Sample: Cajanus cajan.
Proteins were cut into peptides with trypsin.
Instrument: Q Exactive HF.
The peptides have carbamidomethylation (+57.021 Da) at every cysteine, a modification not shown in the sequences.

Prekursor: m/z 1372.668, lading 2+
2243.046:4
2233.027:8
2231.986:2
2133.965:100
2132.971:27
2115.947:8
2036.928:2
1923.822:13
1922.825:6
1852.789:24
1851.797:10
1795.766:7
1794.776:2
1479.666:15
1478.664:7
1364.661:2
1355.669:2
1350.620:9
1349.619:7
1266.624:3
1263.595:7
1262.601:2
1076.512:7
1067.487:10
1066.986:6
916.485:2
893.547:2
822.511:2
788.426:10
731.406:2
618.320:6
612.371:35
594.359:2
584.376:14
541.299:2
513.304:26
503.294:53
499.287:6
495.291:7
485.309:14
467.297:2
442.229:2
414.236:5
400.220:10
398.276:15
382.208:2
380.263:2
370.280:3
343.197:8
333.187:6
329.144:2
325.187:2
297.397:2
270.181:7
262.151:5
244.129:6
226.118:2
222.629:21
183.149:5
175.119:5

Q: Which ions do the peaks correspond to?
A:
- 175.119: y1
- 244.129: int. DK
- 262.151: y2
- 270.181: int. GLV
- 325.187: b3-H2O
- 333.187: y3
- 343.197: b3
- 382.208: b4-H2O
- 398.276: int. KGLV
- 400.220: b4
- 414.236: int. DKGL
- 485.309: a5
- 495.291: b5-H2O
- 503.294: y5
- 513.304: b5
- 584.376: a6
- 594.359: b6-H2O
- 612.371: b6
- 618.320: y6
- 731.406: y7
- 788.426: y8
- 822.511: b8
- 893.547: b9
- 916.485: y9
- 1066.986: y20++
- 1067.487: y20++ M+1
- 1076.512: y10
- 1262.601: y11
- 1349.619: y12
- 1350.620: y12 M+1
- 1478.664: y13
- 1794.776: y16
- 1851.797: y17
- 1922.825: y18
- 2115.947: y20-NH3
- 2132.971: y20

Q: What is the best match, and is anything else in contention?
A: VDKGLVPLAGSNDESWCQGLDGLASR (0.99)

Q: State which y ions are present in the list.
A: y1, y2, y3, y5, y6, y7, y8, y9, y10, y11, y12, y13, y16, y17, y18 and y20.

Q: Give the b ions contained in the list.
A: b3, b4, b5, b6, b8 and b9.

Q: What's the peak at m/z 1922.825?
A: The peak at m/z 1922.825 comes from y18, that is, the last 18 residues (AGSNDESWCQGLDGLASR), charge 1+.